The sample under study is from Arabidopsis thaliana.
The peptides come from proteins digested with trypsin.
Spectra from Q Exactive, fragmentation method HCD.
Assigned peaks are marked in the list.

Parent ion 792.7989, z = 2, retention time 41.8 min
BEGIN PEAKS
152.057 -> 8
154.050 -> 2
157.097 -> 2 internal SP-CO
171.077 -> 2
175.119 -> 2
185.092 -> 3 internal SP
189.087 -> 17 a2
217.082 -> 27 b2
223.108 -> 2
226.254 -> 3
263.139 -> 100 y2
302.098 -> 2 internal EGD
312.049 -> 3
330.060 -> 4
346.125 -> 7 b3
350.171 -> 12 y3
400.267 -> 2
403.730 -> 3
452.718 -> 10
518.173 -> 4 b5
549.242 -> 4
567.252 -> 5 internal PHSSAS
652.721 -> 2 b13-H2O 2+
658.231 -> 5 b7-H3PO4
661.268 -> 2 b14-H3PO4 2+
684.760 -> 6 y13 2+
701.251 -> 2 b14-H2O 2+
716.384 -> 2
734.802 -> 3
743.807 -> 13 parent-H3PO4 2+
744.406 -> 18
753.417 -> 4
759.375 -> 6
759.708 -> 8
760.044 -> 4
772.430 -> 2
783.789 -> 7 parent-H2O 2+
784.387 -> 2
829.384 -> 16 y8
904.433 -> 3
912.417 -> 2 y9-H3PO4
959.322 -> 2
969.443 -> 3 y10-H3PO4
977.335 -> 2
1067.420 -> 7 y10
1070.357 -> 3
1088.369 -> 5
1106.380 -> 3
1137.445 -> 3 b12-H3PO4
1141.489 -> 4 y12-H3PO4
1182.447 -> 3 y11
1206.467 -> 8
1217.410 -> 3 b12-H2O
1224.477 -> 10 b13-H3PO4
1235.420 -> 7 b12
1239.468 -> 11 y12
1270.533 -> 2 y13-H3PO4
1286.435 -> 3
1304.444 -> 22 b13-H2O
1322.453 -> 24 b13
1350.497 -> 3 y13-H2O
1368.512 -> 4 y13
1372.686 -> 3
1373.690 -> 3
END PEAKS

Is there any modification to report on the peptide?
Yes, the peptide is modified: phosphorylation on T7.

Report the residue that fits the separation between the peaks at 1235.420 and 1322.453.
The gap comes to 87.033. The residue that fits is serine (S), residue mass 87.032.

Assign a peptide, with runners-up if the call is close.
SEEGDGT[Phospho]PHSSASPF
Reliability: secure

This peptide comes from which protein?
Protein HLB1 (HLB1, Q9FHY8), residues 156 to 170; the same sequence is also encoded elsewhere (other genes: 3).

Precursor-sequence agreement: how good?
The calculated m/z equals 792.7961; accordingly, the error equals +3.5 ppm.

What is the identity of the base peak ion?
m/z: 263.139 | Ion: y2 | Description: the last 2 residues (PF), charge 1+

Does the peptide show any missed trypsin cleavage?
Zero missed sites.